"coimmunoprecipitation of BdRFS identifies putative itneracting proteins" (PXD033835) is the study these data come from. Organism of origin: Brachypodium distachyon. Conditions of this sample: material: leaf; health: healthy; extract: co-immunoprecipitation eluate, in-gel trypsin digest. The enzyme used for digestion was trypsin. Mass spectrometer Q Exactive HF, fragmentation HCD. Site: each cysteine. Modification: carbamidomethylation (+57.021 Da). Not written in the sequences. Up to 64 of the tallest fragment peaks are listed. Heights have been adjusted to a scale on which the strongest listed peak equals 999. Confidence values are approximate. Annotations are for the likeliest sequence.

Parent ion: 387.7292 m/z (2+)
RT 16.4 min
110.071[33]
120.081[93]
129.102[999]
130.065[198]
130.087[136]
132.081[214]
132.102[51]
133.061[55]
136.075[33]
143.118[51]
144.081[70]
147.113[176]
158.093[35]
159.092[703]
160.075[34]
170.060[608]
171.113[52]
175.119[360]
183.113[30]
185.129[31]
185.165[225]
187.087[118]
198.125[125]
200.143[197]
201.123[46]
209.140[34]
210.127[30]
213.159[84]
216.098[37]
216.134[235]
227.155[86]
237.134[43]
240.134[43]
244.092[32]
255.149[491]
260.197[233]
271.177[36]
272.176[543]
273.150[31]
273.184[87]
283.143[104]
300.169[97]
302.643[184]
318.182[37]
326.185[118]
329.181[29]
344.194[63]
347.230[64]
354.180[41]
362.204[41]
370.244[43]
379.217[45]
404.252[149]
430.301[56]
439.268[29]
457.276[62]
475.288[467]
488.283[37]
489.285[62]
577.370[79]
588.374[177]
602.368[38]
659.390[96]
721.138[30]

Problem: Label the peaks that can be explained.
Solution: 132.10 = y1; 159.09 = immonium W; 216.10 = internal-AGS; 260.20 = y2; 272.18 = a2; 300.17 = b2; 329.18 = internal-LAGS; 344.19 = internal-AGSK; 347.23 = y3; 379.22 = prec-17^2; 404.25 = y4; 457.28 = y5-18; 475.29 = y5; 588.37 = y6

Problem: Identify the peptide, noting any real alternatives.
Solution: WLAGSKL
Estimated probability: 0.99